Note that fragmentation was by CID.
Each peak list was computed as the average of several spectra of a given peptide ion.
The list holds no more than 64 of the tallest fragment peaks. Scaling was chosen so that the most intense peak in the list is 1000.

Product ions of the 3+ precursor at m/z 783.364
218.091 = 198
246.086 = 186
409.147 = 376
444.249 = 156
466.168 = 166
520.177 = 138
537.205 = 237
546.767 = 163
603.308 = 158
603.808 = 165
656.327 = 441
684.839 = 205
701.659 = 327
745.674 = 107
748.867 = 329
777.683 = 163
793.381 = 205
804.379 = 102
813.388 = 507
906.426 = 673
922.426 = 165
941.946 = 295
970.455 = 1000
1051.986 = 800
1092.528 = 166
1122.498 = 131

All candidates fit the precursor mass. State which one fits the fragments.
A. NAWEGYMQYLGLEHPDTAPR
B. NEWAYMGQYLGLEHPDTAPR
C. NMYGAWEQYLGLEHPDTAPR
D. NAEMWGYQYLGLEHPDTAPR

Answer: C
Matched b and y ions: 9 for A, 9 for B, 18 for C and 9 for D.

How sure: confident, 99%
Peak annotations:
mz,ion
218.091,a2
246.086,b2
409.147,b3
444.249,y4
466.168,b4
520.177,b5-17
537.205,b5
546.767,y10^2
603.308,y11^2
603.808,y11^2 iso1
656.327,y6
684.839,y12^2
701.659,y18^3
748.867,y13^2
777.683,precursor-17^3
793.381,y7
804.379,y14-18^2
813.388,y14^2
906.426,y15^2
922.426,y8
941.946,y16^2
970.455,y17^2
1051.986,y18^2
1092.528,y10